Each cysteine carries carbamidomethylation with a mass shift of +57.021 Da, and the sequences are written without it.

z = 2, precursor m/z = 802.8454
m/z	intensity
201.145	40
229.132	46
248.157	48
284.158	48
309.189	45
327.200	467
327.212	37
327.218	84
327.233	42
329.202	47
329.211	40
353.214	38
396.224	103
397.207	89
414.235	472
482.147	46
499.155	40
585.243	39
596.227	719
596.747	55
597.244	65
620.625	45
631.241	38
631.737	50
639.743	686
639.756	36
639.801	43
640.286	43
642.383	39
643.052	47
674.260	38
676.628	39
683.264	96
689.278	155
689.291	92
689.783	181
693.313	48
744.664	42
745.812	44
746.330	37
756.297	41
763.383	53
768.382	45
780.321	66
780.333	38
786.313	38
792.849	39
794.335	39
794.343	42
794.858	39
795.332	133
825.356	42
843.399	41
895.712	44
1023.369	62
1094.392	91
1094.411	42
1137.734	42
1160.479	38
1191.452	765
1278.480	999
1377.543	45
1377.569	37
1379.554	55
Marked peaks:
y6: 780.333
y7 +Y(ph): 1023.369
y8 +A: 1094.392
y9 +P: 1191.452
y9^2: 596.227
y10 +S: 1278.480
y10^2: 639.743
y11 +V: 1377.543
y11^2: 689.278
y12^2 +L: 745.812
b3 +NLV: 327.200
b4 +S: 414.235
b7 +PAY(ph): 825.356
y10-NH3^2: 631.241
b3-H2O: 309.189
b4-H2O: 396.224
b4-NH3: 397.207
p-NH3^2: 794.335
VSP internal: 284.158
SPAY(ph) internal: 499.155
y10-NH3^2 isotope: 631.737
y11^2 isotope: 689.783
Proposed peptides:
1. NLVSPAY(ph)CTQESR	high, 99%
Mods: phosphorylation on Y7; Theoretical neutral mass: 1603.6702 Da; Bonds covered: 7 of 12; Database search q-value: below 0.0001; Protein match: Gamma-taxilin (TXLNG, Q9NUQ3); Residues: 94-106; Organism: Homo sapiens

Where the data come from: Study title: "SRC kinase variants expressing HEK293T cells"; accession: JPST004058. Organism: Homo sapiens. Experimental condition: strain: HEK293T; material: cell lysate; extract: TiO2 phosphopeptide enrichment. Cleaved with trypsin.